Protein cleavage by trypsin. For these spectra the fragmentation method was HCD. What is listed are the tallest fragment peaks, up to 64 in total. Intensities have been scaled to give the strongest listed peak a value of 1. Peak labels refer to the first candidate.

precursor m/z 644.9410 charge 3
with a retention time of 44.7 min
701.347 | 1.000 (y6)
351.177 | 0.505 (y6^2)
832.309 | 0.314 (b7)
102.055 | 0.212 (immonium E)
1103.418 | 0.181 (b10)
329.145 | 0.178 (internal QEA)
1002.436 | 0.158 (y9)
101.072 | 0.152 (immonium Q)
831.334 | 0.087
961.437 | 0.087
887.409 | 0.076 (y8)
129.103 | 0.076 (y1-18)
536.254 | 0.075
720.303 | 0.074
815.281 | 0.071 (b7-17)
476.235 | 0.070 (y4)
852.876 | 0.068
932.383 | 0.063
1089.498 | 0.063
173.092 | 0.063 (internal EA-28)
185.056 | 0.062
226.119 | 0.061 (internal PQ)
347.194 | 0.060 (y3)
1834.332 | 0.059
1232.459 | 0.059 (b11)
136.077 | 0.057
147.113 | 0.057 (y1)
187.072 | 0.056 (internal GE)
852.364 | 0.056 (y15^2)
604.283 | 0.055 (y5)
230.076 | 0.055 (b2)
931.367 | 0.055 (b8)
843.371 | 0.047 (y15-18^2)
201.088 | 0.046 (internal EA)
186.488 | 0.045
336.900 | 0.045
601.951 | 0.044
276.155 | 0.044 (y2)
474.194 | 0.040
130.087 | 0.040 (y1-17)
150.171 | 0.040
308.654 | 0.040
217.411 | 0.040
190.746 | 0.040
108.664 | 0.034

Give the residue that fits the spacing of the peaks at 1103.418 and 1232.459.
It works out to 129.041, which fits glutamate (E) (residue mass 129.043).

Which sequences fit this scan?
#1 DNSERDDVDGEPQEAEK | high

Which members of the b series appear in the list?
b2, b7, b8, b10 and b11.

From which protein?
DNA excision repair protein ERCC-5 (ERCC5, P28715), residues 703 to 719.

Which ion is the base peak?
Peak m/z 701.347 -> y6: the last 6 residues (PQEAEK), charge 1+.

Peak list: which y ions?
y1, y2, y3, y4, y5, y6, y8, y9 and y15.